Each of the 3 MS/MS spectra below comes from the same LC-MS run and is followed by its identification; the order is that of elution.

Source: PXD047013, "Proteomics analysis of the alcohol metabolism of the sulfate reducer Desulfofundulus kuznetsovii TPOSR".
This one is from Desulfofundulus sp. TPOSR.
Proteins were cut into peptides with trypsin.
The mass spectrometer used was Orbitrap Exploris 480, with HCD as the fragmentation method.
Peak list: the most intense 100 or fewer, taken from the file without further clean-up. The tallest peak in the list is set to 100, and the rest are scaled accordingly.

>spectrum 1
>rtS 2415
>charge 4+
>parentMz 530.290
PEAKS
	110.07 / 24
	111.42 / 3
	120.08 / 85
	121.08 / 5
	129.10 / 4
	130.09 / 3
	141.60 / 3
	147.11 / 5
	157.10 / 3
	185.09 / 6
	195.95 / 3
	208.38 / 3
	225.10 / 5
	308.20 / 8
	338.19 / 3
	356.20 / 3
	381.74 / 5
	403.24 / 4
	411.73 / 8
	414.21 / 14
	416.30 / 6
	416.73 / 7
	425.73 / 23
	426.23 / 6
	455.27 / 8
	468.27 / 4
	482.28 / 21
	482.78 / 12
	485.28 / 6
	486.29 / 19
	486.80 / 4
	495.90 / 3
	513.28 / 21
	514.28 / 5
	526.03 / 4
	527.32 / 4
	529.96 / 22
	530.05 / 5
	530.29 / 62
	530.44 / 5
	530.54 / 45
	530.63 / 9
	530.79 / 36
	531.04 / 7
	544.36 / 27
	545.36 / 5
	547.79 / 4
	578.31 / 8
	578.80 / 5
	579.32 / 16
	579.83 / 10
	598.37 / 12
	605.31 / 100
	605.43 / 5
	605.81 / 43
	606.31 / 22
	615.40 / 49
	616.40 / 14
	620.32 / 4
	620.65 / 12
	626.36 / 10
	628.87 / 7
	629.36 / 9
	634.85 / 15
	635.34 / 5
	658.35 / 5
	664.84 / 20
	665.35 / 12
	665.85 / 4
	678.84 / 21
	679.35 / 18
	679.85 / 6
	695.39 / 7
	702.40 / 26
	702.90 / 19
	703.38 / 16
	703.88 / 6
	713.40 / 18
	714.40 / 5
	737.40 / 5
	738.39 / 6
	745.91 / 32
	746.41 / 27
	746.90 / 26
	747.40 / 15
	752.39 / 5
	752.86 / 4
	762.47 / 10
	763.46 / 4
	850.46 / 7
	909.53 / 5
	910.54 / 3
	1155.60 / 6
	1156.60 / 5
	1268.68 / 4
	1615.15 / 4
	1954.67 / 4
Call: REQVISHLMDFFAQRLK [very high]
Molecular formula: C95H152N28O25S
Interpreted peaks: H immonium (110.07); F immonium (120.08); F immonium M+1 (121.08); y1-H2O (129.10); y1-NH3 (130.09); y1 (147.11); internal SH (225.10); y5++ (308.20); internal ISH (338.19); y6++ (381.74); b3 (414.21); y3 (416.30); b7-H2O++ (416.73); b7++ (425.73); b7++ M+1 (426.23); y7++ (455.27); b8++ (482.28); b8++ M+1 (482.78); a4 (485.28); b4 (513.28); precursor-NH3++++ (526.03); y4-NH3 (527.32); y4 (544.36); y4 M+1 (545.36); b9++ (547.79); y9++ (578.31); y5-NH3 (598.37); b10++ (605.31); b10++ M+1 (605.81); b10++ M+2 (606.31); y5 (615.40); y5 M+1 (616.40); b15+++ (620.32); b5 (626.36); y10++ (634.85); b11++ (678.84); b6-H2O (695.39); y11++ (703.38); y11++ M+1 (703.88); b6 (713.40); y12-NH3++ (738.39); y12++ (746.90); y12++ M+1 (747.40); b12++ (752.39); y6 (762.47); b7 (850.46); y7 (909.53); y7 M+1 (910.54); y9 (1155.60); y9 M+1 (1156.60); y10 (1268.68)

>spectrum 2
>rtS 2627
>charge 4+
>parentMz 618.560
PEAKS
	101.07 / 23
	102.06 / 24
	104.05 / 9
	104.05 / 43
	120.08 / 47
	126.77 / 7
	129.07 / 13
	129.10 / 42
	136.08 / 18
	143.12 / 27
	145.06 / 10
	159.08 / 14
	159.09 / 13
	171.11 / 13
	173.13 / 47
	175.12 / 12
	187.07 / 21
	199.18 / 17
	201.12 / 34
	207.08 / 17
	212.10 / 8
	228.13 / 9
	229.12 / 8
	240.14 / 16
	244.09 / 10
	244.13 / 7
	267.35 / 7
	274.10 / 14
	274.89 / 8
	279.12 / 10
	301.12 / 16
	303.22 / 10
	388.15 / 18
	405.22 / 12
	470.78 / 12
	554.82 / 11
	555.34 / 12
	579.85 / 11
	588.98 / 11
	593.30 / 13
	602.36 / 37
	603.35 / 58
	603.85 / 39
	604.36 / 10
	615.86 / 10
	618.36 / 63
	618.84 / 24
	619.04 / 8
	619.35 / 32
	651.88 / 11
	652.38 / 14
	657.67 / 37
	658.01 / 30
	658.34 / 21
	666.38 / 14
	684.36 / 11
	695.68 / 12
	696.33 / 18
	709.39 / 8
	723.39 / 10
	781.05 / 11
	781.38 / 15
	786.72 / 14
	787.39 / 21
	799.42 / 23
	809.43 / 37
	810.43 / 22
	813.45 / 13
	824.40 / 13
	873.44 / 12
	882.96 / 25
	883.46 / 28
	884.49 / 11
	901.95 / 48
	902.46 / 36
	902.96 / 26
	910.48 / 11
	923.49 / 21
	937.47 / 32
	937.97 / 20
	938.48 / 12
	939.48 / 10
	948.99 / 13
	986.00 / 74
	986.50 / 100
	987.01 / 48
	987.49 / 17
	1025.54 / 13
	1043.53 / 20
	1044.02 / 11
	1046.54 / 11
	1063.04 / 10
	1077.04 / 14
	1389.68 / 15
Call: LSGENPAGVEKGFFDKVRDAFMG [high]
Molecular formula: C110H167N29O34S
Interpreted peaks: E immonium (102.06); M immonium (104.05); F immonium (120.08); a2 (173.13); b2 (201.12); y2 (207.08); internal AGV (228.13); b3-H2O (240.14); internal SGE (274.10); internal GEN (301.12); internal SGEN (388.15); y10++ (593.30); y18+++ (657.67); y18+++ M+1 (658.01); y18+++ M+2 (658.34); y19+++ (695.68); y22+++ (786.72); y15++ (873.44); y16++ (901.95); y16++ M+1 (902.46); y16++ M+2 (902.96); y8 (923.49); y17++ (937.47); y17++ M+1 (937.97); y17++ M+2 (938.48); y18++ (986.00); y18++ M+1 (986.50); y18++ M+2 (987.01); y12 (1389.68)

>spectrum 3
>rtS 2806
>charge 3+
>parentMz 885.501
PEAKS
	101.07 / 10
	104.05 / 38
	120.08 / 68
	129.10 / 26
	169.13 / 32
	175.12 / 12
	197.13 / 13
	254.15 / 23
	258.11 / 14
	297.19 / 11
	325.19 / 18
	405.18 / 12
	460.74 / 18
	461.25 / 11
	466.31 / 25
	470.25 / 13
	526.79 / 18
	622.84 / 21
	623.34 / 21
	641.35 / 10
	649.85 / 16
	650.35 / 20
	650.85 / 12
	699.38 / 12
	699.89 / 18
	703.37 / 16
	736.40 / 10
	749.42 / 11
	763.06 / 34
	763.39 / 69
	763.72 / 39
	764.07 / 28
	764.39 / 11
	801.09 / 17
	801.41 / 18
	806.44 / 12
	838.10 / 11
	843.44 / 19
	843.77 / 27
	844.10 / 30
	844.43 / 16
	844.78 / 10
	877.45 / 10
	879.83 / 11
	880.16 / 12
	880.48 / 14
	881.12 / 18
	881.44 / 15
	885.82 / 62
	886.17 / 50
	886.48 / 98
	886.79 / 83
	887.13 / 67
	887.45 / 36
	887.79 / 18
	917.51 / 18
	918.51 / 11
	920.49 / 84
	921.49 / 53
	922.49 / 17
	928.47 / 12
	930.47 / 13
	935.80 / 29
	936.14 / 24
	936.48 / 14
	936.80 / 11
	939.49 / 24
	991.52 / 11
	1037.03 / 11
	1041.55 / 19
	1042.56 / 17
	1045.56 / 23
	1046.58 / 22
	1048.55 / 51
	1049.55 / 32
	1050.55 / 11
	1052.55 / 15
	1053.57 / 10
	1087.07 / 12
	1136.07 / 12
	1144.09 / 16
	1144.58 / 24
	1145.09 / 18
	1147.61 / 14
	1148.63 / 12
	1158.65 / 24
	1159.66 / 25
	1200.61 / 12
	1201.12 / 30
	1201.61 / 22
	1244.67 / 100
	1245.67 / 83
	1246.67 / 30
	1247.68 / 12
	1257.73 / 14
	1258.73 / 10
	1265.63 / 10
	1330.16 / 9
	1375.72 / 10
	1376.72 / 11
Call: RQVLMGENLKEVVLQTIAQTVER [high]
Molecular formula: C114H200N34O36S
Interpreted peaks: Q immonium (101.07); M immonium (104.05); y1 (175.12); b11-NH3++ (641.35); b11++ (649.85); b11++ M+1 (650.35); b11++ M+2 (650.85); b12++ (699.38); b12++ M+1 (699.89); y6 (703.37); precursor-NH3+++ (879.83); precursor-NH3+++ M+1 (880.16); y8 (917.51); y8 M+1 (918.51); b8 (928.47); b9 (1041.55); b9 M+1 (1042.56); y9 (1045.56); y10 (1158.65); y11 (1257.73); y11 M+1 (1258.73)